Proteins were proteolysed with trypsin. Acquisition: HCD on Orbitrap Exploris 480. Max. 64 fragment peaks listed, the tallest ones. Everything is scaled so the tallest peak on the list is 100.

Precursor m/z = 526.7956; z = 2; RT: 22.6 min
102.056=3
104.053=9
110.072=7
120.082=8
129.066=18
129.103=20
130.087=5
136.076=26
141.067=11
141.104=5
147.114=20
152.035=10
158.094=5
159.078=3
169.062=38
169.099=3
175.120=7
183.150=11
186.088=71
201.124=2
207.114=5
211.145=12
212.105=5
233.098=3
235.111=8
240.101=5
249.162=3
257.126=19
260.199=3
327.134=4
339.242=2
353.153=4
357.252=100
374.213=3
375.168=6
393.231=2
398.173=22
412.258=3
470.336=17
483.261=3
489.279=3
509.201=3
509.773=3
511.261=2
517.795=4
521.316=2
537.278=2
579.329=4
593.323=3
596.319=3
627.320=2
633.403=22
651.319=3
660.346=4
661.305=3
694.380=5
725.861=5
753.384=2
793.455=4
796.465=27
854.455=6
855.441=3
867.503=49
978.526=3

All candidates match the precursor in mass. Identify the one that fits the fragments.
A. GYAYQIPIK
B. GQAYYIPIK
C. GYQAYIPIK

B
For the b and y ions, the match counts are 4 for A, 9 for B and 5 for C.

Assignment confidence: confident, 99%
Assignments: 147.114 -> y1 +K | 260.199 -> y2 +I | 357.252 -> y3 +P | 470.336 -> y4 +I | 633.403 -> y5 +Y | 796.465 -> y6 +Y | 867.503 -> y7 +A | 186.088 -> b2 +GQ | 257.126 -> b3 +A | 129.103 -> y1-H2O | 130.087 -> y1-NH3 | 339.242 -> y3-H2O | 978.526 -> y8-NH3 | 169.062 -> b2-NH3 | 240.101 -> b3-NH3 | 158.094 -> a2 | 517.795 -> parent-H2O++ | 183.150 -> internal-IP-CO | 207.114 -> internal-AY-CO | 211.145 -> internal-IP | 235.111 -> internal-AY | 327.134 -> internal-YY | 374.213 -> internal-YIP | 398.173 -> internal-AYY | 511.261 -> internal-AYYI | 537.278 -> internal-YYIP | 136.076 -> immonium Y